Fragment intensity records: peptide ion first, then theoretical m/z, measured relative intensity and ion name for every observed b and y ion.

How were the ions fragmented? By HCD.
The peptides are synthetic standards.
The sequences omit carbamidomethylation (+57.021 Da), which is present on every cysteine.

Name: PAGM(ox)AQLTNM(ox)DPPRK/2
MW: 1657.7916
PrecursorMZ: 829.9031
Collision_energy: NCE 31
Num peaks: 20
169.097 2 b2
226.119 4 b3
303.214 1 y2
373.154 5 b4
400.267 3 y3
444.191 3 b5
497.319 100 y4
572.250 5 b6
612.346 2 y5
685.334 5 b7
745.858 4 y13++
781.377 2 y14++
786.381 3 b8
873.425 4 y7
974.472 7 y8
1087.556 7 y9
1162.487 23 b11
1215.615 4 y10
1286.652 2 y11
1433.688 2 y12

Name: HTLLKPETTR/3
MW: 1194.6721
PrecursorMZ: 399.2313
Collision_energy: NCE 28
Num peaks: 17
175.119 5 y1
239.114 32 b2
276.167 2 y2
302.158 100 y5++
345.719 3 b6++
352.198 12 b3
366.206 9 y6++
377.214 17 y3
422.748 2 y7++
465.282 9 b4
479.290 4 y8++
506.257 12 y4
529.814 9 y9++
593.377 2 b5
603.310 39 y5
731.405 4 y6
844.489 3 y7

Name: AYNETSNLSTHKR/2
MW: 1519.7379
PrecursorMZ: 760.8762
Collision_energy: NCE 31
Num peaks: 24
175.119 35 y1
235.108 35 b2
303.214 21 y2
349.151 27 b3
428.243 3 y7++
440.273 26 y3
471.759 5 y8++
478.193 16 b4
522.283 19 y9++
541.320 22 y4
579.241 7 b5
586.805 18 y10++
628.353 64 y5
643.826 93 y11++
666.273 3 b6
725.358 29 y12++
741.437 32 y6
855.480 37 y7
893.400 10 b8
942.512 93 y8
1043.559 100 y9
1172.602 43 y10
1286.645 42 y11
1346.634 16 b12

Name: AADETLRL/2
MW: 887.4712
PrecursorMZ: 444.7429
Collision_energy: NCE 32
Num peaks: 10
132.102 2 y1
143.081 34 b2
258.108 11 b3
288.203 10 y2
401.287 14 y3
502.335 43 y4
631.377 43 y5
746.404 100 y6
757.384 1 b7
817.441 22 y7

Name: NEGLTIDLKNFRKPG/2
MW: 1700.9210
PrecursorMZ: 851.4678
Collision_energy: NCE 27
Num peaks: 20
173.092 20 y2
244.093 59 b2
301.114 64 b3
301.187 20 y3
414.198 26 b4
457.288 13 y4
515.246 25 b5
628.330 11 b6
644.872 40 y11++
701.414 16 y12++
718.399 58 y6
729.925 81 y13++
743.357 27 b7
765.425 100 b13++
794.446 24 y14++
846.494 41 y7
959.578 79 y8
1074.605 79 y9
1187.690 56 y10
1288.737 67 y11

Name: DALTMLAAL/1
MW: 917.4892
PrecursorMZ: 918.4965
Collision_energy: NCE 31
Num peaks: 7
187.071 6 b2
274.176 14 y3
300.155 100 b3
401.203 45 b4
532.244 64 b5
645.328 68 b6
716.365 15 b7

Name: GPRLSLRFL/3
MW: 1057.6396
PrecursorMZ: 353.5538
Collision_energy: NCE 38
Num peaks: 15
132.102 13 y1
155.081 14 b2
156.095 20 b3++
279.170 20 y2
311.183 81 b3
390.746 18 b7++
424.267 9 b4
435.271 100 y3
452.790 19 y7++
501.316 9 y8++
511.299 20 b5
548.355 56 y4
624.383 10 b6
635.388 55 y5
748.472 14 y6

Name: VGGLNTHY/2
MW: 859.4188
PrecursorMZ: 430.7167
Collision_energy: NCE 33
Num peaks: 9
157.097 28 b2
182.081 13 y1
214.119 13 b3
319.140 80 y2
420.188 23 y3
534.231 21 y4
647.315 6 y5
704.336 23 y6
761.358 100 y7

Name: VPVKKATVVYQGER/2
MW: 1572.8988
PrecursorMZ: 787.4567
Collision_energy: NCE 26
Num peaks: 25
175.119 12 y1
197.128 34 b2
296.197 23 b3
304.162 6 y2
361.183 5 y3
424.292 34 b4
489.242 6 y4
552.387 31 b5
575.814 9 y10++
623.424 22 b6
639.862 60 y11++
652.305 16 y5
689.396 16 y12++
724.472 11 b7
737.922 100 y13++
751.373 31 y6
823.540 13 b8
850.442 16 y7
922.608 10 b9
951.489 43 y8
1022.527 93 y9
1085.672 5 b10
1150.621 73 y10
1278.716 17 y11
1377.785 12 y12

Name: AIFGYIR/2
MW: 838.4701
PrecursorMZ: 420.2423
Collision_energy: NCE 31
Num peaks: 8
175.119 13 y1
185.128 16 b2
288.203 3 y2
328.182 2 y5++
451.266 7 y3
508.288 36 y4
655.356 100 y5
768.440 2 y6

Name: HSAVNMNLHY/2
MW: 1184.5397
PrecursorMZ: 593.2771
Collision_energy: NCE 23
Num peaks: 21
182.081 2 y1
225.098 41 b2
296.135 8 b3
319.140 39 y2
377.669 3 b7++
395.204 11 b4
432.224 5 y3
434.211 2 b8++
502.740 100 b9++
509.247 4 b5
524.748 1 y9++
546.267 4 y4
640.287 4 b6
677.308 4 y5
754.330 9 b7
791.350 12 y6
867.414 47 b8
890.419 10 y7
961.456 33 y8
1004.473 1 b9
1048.488 34 y9

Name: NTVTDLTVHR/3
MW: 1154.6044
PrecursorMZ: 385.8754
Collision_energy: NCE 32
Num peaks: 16
156.593 6 y2++
175.119 49 y1
206.127 6 y3++
216.098 14 b2
256.651 8 y4++
312.178 56 y2
313.193 18 y5++
315.166 2 b3
370.706 14 y6++
411.246 65 y3
421.230 24 y7++
470.764 1 y8++
512.294 100 y4
625.378 50 y5
740.405 41 y6
841.453 30 y7

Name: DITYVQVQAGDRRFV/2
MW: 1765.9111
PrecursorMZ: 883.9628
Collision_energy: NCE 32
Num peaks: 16
229.118 16 b2
330.166 32 b3
421.256 11 y3
493.229 16 b4
577.357 79 y4
588.318 11 y10++
592.298 21 b5
637.852 5 y11++
719.383 11 y12++
720.356 11 b6
751.889 16 b13++
769.907 16 y13++
819.425 11 b7
820.442 5 y7
825.423 11 b14++
826.449 100 y14++

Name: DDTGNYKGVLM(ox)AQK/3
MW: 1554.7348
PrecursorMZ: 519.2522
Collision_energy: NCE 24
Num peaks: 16
147.113 2 y1
231.061 26 b2
303.668 4 y5++
332.109 4 b3
346.208 2 y3
445.760 3 y8++
493.244 8 y4
527.292 7 y9++
584.313 10 y10++
606.328 13 y5
612.824 55 y11++
663.348 100 y12++
720.861 7 y13++
762.418 9 y7
851.353 2 b8
950.421 2 b9